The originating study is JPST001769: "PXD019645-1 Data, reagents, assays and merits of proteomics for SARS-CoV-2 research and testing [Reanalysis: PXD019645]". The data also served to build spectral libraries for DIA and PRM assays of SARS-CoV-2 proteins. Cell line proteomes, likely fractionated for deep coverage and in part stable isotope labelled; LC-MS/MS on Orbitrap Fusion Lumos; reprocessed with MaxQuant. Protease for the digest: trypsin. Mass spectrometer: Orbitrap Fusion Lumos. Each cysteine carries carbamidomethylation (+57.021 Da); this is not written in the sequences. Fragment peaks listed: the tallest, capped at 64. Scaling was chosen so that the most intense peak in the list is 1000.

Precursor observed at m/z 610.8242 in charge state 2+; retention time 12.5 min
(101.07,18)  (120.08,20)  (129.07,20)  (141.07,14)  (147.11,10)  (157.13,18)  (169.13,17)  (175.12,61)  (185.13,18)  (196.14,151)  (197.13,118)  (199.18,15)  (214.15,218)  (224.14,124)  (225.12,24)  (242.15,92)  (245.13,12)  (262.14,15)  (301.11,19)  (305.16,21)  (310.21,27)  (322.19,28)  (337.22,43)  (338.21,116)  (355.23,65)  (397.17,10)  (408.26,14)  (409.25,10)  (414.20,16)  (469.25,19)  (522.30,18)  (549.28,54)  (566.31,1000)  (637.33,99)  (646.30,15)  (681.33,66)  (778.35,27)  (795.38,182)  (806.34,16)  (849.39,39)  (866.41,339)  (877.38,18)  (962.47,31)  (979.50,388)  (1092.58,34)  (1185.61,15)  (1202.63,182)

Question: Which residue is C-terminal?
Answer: Arginine, written R.

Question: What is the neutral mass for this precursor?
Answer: 1219.634 Da = 2 × (m/z − 1.00728).

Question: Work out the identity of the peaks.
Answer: 175.12: y1 | 322.19: y2 | 469.25: y3 | 566.31: y4 | 681.33: y5 | 795.38: y6 | 866.41: y7 | 979.50: y8 | 1092.58: y9 | 242.15: b2 | 355.23: b3 | 305.16: y2-NH3 | 549.28: y4-NH3 | 778.35: y6-NH3 | 849.39: y7-NH3 | 962.47: y8-NH3 | 224.14: b2-H2O | 225.12: b2-NH3 | 337.22: b3-H2O | 338.21: b3-NH3 | 408.26: b4-H2O | 409.25: b4-NH3 | 522.30: b5-H2O | 637.33: b6-H2O | 101.07: a1 | 214.15: a2 | 157.13: LA-CO internal | 185.13: LA internal | 245.13: PF internal | 301.11: AND internal | 414.20: LAND internal | 120.08: imm(F)

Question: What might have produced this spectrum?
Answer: QLLANDPFFR
How sure: 99%

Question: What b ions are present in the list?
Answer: b2 and b3.

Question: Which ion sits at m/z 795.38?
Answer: m/z 795.38, ion y6, the last 6 residues (NDPFFR), charge 1+.